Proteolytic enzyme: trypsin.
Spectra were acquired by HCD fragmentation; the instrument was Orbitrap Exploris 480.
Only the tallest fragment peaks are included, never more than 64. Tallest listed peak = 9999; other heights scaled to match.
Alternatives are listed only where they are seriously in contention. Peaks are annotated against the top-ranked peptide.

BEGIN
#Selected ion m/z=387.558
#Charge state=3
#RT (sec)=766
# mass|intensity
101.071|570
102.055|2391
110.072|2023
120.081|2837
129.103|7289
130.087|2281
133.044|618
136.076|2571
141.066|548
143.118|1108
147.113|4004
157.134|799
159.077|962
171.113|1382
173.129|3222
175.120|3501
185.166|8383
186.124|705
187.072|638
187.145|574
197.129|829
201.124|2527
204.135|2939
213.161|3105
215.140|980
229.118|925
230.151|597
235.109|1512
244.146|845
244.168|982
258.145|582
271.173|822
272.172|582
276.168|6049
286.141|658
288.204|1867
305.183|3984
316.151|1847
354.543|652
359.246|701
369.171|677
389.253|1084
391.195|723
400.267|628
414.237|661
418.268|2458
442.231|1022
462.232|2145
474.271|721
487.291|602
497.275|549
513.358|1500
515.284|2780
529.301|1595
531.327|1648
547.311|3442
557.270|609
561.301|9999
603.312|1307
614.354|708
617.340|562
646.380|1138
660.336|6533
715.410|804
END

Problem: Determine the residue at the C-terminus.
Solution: Lysine, K.

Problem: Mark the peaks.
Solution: 147.113 -> y1, 204.135 -> y2, 305.183 -> y3, 418.268 -> y4, 547.311 -> y5, 646.380 -> y6, 230.151 -> b2, 515.284 -> b5, 258.145 -> b5^2, 614.354 -> b6, 129.103 -> y1-18, 130.087 -> y1-17, 186.124 -> y2-18, 201.124 -> y4-17^2, 529.301 -> y5-18, 497.275 -> b5-18, 487.291 -> a5, 286.141 -> internal EGV, 414.237 -> internal KEGV, 102.055 -> Imm-E

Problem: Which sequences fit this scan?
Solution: TKEGVVEITGK
ID confidence: 0.99

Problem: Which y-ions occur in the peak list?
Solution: y1, y2, y3, y4, y5 and y6.

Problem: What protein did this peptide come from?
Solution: Heat shock protein beta-1 (Hspb1, P14602), residues 117 to 127.